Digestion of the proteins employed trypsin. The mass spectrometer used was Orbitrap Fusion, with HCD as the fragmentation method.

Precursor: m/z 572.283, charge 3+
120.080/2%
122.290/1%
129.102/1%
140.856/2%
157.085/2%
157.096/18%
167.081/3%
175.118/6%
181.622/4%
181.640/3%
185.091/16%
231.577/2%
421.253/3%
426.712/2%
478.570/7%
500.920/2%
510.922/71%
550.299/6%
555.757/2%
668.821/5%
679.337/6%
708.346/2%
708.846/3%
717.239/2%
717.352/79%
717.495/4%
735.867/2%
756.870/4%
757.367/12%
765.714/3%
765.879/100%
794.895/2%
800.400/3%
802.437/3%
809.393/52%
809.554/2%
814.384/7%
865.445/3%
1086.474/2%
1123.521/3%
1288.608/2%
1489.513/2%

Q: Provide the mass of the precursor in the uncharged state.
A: 1713.827 Da [(m/z − 1.00728) × 3].

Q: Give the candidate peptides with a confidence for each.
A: PSPPGREESVEEFVR
Match confidence: 99%
Other possibilities: nothing close

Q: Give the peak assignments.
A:
* 120.08 = Imm-F
* 157.10 = a2
* 167.08 = b2-H2O
* 175.12 = y1
* 185.09 = b2
* 421.25 = y3
* 478.57 = y12+++
* 510.92 = y13+++
* 550.30 = y4
* 668.82 = y11++
* 679.34 = y5
* 708.35 = y12-H2O++
* 708.85 = y12-H2O++ isotope
* 717.35 = y12++
* 756.87 = y13-H2O++
* 757.37 = y13-NH3++
* 765.88 = y13++
* 809.39 = y14++
* 865.45 = y7
* 1123.52 = y9